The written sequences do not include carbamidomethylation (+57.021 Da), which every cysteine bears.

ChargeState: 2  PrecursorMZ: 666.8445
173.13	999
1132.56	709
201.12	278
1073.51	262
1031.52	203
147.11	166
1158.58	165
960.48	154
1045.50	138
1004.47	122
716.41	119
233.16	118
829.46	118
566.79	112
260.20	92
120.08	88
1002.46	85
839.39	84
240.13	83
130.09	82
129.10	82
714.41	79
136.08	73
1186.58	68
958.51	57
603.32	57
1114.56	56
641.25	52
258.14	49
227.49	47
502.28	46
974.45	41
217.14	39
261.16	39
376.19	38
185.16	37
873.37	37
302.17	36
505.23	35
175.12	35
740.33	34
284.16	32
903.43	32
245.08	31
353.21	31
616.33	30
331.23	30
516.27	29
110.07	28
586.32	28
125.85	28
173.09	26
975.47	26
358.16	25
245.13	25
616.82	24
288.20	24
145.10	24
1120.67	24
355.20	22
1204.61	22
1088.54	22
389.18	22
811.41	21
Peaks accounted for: 129.10: y1-H2O | 130.09: y1-NH3 | 136.08: imm Y | 145.10: internal TA-CO | 147.11: y1 | 173.09: internal TA | 173.13: a2 | 201.12: b2 | 260.20: y2 | 284.16: b3-H2O | 302.17: b3 | 331.23: y3 | 355.20: b4-H2O | 516.27: y9 2+ | 566.79: y10 2+ | 616.33: y11 2+ | 641.25: b6 | 740.33: b7 | 829.46: y7 | 839.39: b8 | 960.48: y8 | 1002.46: b9 | 1031.52: y9 | 1045.50: a10 | 1073.51: b10 | 1114.56: y10-H2O | 1132.56: y10 | 1158.58: a11 | 1186.58: b11
Suggested sequence: TVTAMDVVYALK + a sodium ion in place of a proton (+21.982 Da) (site open) - 0.90

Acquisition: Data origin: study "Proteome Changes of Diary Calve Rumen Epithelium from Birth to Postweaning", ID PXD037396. Sampled organism(s): Bos taurus. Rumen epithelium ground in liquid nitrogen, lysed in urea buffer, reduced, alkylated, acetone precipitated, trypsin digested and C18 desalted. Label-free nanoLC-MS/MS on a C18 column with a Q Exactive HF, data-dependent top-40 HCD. Sample conditions: strain: Holstein; material: rumen epithelium. The protease used was trypsin. Recorded with HCD fragmentation (instrument: Q Exactive HF).